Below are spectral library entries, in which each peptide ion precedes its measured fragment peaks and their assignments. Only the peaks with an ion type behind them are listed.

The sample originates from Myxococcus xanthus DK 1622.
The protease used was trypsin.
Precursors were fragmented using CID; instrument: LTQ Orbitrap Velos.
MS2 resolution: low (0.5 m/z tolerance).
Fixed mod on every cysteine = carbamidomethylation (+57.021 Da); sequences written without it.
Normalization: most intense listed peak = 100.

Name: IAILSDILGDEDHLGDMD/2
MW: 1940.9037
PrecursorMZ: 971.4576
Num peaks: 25
595.4 9 b6-18
613.5 21 b6
665.5 7 y12(2+)
708.4 13 b7-18
726.5 36 b7
727.5 11 b7 isotope
802.4 8 y7
839.8 71 b8 or b16(2+)
878.5 11 b9-18
879.7 13 y16(2+)
896.5 13 b9
905.3 11 b17(2+)
931.5 11 y8
1046.5 20 y9
1047.5 12 y9 isotope
1085.5 7 y10-18
1103.5 100 y10
1104.5 40 y10 isotope
1216.6 38 y11
1217.6 21 y11 isotope
1329.6 9 y12
1444.7 10 y13
1531.7 24 y14
1532.7 15 y14 isotope
1644.7 6 y15
ID confidence: 99%

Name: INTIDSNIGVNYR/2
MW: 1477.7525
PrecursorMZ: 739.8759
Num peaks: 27
301.3 12 a3
329.2 53 b3
338.1 13 y2
424.2 17 b4-18
452.3 48 y3
551.3 18 y4
557.4 10 b5
575.9 12 y10(2+)
608.4 100 y5
609.3 14 y5 isotope
721.4 52 y6
730.8 65 precursor-18(2+)
835.5 14 y7
836.7 10 y7 isotope
853.5 17 b8-18
871.5 18 b8
922.5 39 y8
923.5 14 y8 isotope
1009.5 13 b10-18
1010.6 13 b10-17
1027.6 18 b10
1037.5 74 y9
1038.7 17 y9 isotope
1150.6 62 y10
1151.7 20 y10 isotope
1251.7 25 y11
1252.6 12 y11 isotope
ID confidence: 90%